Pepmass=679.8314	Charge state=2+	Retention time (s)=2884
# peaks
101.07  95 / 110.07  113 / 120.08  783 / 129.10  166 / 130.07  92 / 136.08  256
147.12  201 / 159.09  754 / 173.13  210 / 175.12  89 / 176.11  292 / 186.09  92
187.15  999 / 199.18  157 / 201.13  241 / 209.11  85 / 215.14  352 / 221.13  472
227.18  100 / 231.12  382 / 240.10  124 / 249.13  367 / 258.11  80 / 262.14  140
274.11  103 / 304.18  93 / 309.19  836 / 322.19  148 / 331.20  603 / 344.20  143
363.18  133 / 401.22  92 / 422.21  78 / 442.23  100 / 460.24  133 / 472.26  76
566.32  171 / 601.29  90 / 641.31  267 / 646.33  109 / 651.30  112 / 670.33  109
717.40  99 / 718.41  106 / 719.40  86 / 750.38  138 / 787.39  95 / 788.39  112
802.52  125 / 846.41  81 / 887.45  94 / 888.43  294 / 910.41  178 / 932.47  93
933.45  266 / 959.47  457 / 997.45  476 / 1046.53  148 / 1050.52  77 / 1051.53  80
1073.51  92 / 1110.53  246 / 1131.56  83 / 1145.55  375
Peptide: FTLSC(cam)VM(ox)EIDK (0.99)
Molecular formula: C58H95N13O20S2; Bond coverage: 7 of 10; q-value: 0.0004; Source protein: Ribonuclease R (rnr, A0A1D2JW07); Protein positions: 342-352; Protein's organism: Brochothrix thermosphacta; Stretches of unproven order: F1-T2, M7-I9
Annotation: 147.12: y1 | 262.14: y2 | 651.30: y5 | 750.38: y6 | 910.41: y7 | 997.45: y8 | 1110.53: y9 | 249.13: b2 | 129.10: y1-H2O | 933.45: y8-CH4SO | 1046.53: y9-CH4SO | 231.12: b2-H2O | 344.20: b3-H2O | 221.13: a2 | 120.08: imm F

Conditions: Sample conditions: material: bacterial cells; medium: meat simulation medium; time: exponential growth phase. Proteins were cut into peptides with trypsin. Data were collected with HCD fragmentation on Q Exactive HF-X.